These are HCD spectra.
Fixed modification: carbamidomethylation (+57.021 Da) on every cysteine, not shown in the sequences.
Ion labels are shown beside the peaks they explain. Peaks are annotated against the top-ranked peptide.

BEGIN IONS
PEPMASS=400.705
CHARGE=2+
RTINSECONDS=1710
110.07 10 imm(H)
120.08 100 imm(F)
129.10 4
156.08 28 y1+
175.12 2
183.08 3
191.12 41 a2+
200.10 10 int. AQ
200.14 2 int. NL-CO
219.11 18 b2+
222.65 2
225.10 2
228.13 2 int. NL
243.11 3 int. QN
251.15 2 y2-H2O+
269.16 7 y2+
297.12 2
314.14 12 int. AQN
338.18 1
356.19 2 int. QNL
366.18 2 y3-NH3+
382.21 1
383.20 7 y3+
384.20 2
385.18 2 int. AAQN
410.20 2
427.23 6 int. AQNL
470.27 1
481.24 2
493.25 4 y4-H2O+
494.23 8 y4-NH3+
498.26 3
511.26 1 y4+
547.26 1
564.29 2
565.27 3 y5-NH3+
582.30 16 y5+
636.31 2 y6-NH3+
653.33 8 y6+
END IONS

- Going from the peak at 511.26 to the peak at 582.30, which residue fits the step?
  The separation is 71.04, consistent with alanine (A) at residue mass 71.04.

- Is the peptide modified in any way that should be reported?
  No, none.

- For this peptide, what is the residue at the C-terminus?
  Histidine, i.e. H.

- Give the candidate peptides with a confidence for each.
  FAAQNLH (prob. 0.99)

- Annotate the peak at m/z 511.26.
  m/z 511.26 is labelled y4+, which refers to the last 4 residues (QNLH), charge 1+.